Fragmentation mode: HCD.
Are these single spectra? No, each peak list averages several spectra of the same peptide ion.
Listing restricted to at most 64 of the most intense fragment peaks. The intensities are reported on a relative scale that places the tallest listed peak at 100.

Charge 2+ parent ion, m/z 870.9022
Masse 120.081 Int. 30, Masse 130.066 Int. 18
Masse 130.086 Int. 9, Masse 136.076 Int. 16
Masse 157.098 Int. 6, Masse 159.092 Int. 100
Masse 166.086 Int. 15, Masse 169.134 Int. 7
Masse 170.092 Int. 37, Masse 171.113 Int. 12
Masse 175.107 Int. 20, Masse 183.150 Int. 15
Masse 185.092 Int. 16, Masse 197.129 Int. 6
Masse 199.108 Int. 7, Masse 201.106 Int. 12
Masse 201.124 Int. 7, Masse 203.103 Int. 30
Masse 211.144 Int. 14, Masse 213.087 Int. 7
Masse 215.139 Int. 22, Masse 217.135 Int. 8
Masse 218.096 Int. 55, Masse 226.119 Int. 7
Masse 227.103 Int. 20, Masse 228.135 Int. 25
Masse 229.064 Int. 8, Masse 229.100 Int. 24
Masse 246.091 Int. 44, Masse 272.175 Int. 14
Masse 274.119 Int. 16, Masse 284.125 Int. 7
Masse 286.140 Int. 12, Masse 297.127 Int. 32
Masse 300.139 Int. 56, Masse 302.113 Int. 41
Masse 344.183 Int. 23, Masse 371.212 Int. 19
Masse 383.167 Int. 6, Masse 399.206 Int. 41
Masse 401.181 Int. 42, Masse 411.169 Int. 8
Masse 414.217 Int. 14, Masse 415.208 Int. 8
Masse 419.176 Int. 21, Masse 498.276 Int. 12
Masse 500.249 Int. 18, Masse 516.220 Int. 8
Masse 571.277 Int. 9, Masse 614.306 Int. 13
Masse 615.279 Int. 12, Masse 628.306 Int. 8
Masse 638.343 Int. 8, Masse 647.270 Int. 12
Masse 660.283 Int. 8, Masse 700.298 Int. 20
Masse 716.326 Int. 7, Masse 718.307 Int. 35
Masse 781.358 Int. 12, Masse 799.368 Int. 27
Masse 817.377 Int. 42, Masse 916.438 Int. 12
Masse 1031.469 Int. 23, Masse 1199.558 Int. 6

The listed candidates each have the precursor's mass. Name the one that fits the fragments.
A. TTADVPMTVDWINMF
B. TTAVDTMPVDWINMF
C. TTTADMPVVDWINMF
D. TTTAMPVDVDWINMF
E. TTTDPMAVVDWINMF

The answer is E. A count of matched b and y ions gives 8 for A, 7 for B, 8 for C, 7 for D and 10 for E.

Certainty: very high
Ions assigned: 166.086: y1 | 297.127: y2 | 411.169: y3 | 203.103: b2 | 419.176: b4 | 647.270: b6 | 718.307: b7 | 817.377: b8 | 916.438: b9 | 1031.469: b10 | 185.092: b2-H2O | 286.140: b3-H2O | 700.298: b7-H2O | 799.368: b8-H2O | 175.107: a2 | 171.113: int AV | 201.106: int PM-CO | 213.087: int DP | 218.096: int NM-CO | 228.135: int IN | 229.100: int PM | 246.091: int NM | 274.119: int DW-CO | 300.139: int PMA | 302.113: int DW | 399.206: int PMAV | 401.181: int VDW | 414.217: int WIN | 498.276: int PMAVV | 500.249: int VVDW | 120.081: immonium F | 159.092: immonium W